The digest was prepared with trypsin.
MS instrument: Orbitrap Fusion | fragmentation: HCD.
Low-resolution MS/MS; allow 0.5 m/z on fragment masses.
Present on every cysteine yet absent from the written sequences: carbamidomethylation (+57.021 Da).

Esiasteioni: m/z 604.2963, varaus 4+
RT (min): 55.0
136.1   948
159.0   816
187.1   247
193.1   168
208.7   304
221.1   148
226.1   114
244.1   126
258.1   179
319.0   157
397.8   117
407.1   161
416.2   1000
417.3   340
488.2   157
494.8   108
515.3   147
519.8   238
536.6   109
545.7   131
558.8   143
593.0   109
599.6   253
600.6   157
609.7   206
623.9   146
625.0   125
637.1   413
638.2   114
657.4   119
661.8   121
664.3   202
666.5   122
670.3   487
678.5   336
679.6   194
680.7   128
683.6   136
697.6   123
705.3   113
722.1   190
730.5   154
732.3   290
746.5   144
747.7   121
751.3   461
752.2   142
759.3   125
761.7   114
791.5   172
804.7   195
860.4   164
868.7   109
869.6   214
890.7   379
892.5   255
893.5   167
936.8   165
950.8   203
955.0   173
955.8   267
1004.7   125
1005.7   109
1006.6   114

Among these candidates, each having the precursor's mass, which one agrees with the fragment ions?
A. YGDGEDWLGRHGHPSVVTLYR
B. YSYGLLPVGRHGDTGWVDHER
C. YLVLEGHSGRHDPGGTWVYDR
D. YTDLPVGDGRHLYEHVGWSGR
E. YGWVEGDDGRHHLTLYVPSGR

It is E, YGWVEGDDGRHHLTLYVPSGR.

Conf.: 99%
Fragment matches: Y immonium (136.1), W immonium (159.0), a2 (193.1), y4 2+ (208.7), b2 (221.1), b3 (407.1), y4 (416.2), y4 isotope (417.3), b4-H2O (488.2), y5 (515.3), b11 2+ or y17 3+ (637.1), y18 3+ (670.3), y6 (678.5), y6 isotope (679.6), b12 2+ (705.3), y20 3+ (751.3), y7 (791.5), y14 2+ (804.7), y16 2+ (890.7), y8 (892.5), y8 isotope (893.5), b16 2+ (950.8), y17 2+ (955.0), y18 2+ (1004.7)